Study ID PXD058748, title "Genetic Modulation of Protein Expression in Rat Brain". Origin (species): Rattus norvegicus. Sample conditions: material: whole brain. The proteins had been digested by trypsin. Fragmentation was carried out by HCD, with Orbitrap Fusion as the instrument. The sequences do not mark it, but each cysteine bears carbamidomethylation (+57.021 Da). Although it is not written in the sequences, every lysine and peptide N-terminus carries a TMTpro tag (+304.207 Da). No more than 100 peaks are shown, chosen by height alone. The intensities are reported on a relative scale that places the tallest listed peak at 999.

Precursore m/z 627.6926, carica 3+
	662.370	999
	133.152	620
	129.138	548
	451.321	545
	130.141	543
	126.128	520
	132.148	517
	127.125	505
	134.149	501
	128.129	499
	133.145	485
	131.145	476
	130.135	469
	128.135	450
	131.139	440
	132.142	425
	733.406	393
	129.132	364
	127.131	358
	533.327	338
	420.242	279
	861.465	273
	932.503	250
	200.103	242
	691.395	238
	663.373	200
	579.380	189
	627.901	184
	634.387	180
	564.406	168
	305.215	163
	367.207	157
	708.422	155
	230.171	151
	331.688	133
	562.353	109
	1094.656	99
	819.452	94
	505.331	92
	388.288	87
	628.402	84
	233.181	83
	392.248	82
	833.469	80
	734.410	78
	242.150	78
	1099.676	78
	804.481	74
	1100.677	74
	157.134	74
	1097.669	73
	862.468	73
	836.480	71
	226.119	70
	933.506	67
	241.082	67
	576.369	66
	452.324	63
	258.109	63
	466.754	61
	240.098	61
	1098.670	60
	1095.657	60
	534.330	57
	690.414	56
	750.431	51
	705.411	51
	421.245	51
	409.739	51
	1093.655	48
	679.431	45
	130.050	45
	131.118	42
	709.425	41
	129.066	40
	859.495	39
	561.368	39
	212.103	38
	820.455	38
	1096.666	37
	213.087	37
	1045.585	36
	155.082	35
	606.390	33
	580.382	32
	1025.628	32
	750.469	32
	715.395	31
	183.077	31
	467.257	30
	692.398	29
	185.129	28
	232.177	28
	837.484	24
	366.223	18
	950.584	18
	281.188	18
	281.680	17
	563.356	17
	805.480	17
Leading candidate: DIEAQALQEQK - secure, 99%
Elemental formula: C69[13C]14H139N17[15N]4O27; Precursor error: +3.2 ppm; Intensity explained: 83%; Protein's organism: Rattus norvegicus; Observed mass: 1880.056 Da; Order not fixed by the main ion series: none
Assigned peaks:
  451.321 y1
  579.380 y2
  708.422 y3
  836.480 y4
  420.242 b1
  533.327 b2
  662.370 b3
  733.406 b4
  861.465 b5
  932.503 b6
  1045.585 b7
  561.368 y2-H2O
  562.353 y2-NH3
  281.680 y2-NH3^2
  690.414 y3-H2O
  691.395 y3-NH3
  819.452 y4-NH3
  409.739 y4-H2O^2
  715.395 b4-H2O
  392.248 a1
  505.331 a2
  705.411 a4
  833.469 a5
  157.134 internal-AL-CO
  185.129 internal-AL
  200.103 internal-AQ
  240.098 internal-QE-H2O
  242.150 internal-LQ
  258.109 internal-QE
  305.215 intact tag
  126.128 reporter
  127.125 reporter
  127.131 reporter
  128.129 reporter
  128.135 reporter
  129.132 reporter
  129.138 reporter
  130.135 reporter
  130.141 reporter
  131.139 reporter
  131.145 reporter
  132.142 reporter
  132.148 reporter
  133.145 reporter
  133.152 reporter
  134.149 reporter
  421.245 b1 iso1
  452.324 y1 iso1
  534.330 b2 iso1
  563.356 y2-NH3 iso1
  580.382 y2 iso1
  663.373 b3 iso1
  692.398 y3-NH3 iso1
  709.425 y3 iso1
  734.410 b4 iso1
  820.455 y4-NH3 iso1
  837.484 y4 iso1
  862.468 b5 iso1
  933.506 b6 iso1